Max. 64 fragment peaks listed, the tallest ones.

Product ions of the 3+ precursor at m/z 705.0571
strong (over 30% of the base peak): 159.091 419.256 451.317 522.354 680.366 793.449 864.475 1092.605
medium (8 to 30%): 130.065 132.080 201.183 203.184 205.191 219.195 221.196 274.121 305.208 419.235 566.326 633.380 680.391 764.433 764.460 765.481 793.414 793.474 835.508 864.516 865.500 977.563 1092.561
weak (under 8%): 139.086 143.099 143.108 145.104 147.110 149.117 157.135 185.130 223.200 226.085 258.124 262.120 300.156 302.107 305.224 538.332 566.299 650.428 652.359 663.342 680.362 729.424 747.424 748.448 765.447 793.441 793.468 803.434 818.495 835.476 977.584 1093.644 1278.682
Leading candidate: [iTRAQ8plex]-NFNIALDWANQAK[iTRAQ8plex] (confidence 99%)
Modified residues: an iTRAQ 8-plex tag on the N-terminus and an iTRAQ 8-plex tag on K13
Explained intensity: 61%
Bond coverage: 11 of 12
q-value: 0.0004
Taxon: Felis catus
Observed mass: 2112.149 Da
Order taken from the database: N10-Q11
Ion assignments:
451.317 → y1+ +K[iTRAQ8plex]
522.354 → y2+ +A
764.460 → y4+ +NQ
835.508 → y5+ +A
419.256 → b1+ +[iTRAQ8plex]-N
566.326 → b2+ +F
680.366 → b3+ +N
793.449 → b4+ +I
864.475 → b5+ +A
977.563 → b6+ +L
1092.605 → b7+ +D
1278.682 → b8+ +W
633.380 → y3-NH3+
747.424 → y4-NH3+
663.342 → b3-NH3+
538.332 → a2+
652.359 → a3+
157.135 → int IA-CO
185.130 → int IA
258.124 → int WA
262.120 → int FN
300.156 → int ALD
159.091 → immonium W

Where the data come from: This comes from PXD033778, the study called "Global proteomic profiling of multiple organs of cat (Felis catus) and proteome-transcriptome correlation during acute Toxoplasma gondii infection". This sample is of Felis catus origin. The sample: time: 7 days post-infection. Proteins were subjected to digestion with trypsin. Instrument of acquisition: TripleTOF 5600.